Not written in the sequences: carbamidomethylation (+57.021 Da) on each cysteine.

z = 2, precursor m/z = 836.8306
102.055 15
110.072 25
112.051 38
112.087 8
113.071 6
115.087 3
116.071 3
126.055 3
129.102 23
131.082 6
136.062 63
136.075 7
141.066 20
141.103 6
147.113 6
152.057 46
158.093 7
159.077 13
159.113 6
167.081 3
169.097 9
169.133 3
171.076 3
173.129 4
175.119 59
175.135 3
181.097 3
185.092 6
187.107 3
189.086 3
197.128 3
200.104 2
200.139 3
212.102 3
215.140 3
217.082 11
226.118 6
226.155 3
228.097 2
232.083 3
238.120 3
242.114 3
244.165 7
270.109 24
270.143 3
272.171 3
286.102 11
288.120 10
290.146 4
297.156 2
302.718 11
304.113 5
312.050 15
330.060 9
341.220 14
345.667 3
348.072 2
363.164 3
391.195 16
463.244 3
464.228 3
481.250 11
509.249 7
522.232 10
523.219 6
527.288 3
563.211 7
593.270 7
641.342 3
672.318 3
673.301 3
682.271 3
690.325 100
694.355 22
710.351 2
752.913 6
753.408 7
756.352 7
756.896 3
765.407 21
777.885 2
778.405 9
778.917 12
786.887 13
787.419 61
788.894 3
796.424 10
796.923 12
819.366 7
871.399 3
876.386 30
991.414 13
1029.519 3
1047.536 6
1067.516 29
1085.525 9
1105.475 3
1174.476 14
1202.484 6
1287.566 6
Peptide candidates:
  GTELS[Phospho]NDGEPAMTDR | 0.99
Elemental formula: C62H102N19O31PS
Calculated mass: 1671.6447 Da
Error: +1.1 ppm
Bond coverage: 12 of 14
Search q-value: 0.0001
Protein: dynamin GTPase (NCU09808, Q7SDJ3)
Protein's organism: Neurospora crassa
Neutral mass: 1671.647 Da
Residues the ladder does not order: G1-T2, L4-S5
Peak annotations: 690.325 (y6), 175.119 (y1), 876.386 (y8), 270.109 (b3-H2O), 141.066 (b2-H2O), 391.195 (y3), 102.055 (immonium E), 1174.476 (y11-H3PO4), 159.077 (b2), 991.414 (y9), 288.120 (b3), 522.232 (y4), 112.087 (immonium R-NH3), 158.093 (y1-NH3), 819.366 (y7), 593.270 (y5), 1287.566 (y12-H3PO4), 131.082 (a2), 290.146 (y2), 1105.475 (y10), 673.301 (y6-NH3), 672.318 (y6-H2O)

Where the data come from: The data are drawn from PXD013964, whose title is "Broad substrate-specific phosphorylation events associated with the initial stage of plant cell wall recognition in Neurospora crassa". The specimen is from Neurospora crassa. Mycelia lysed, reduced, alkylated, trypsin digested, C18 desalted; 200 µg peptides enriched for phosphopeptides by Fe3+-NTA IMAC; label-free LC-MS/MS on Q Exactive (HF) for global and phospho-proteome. Sample details: strain: FGSC 2489; genotype: wild type; medium: Vogel's salts, pre-grown on 2% sucrose; treatment: cellobiose; dose: 0.5%; time: 2 minute; extract: IMAC phosphopeptide enrichment. The protease here was trypsin.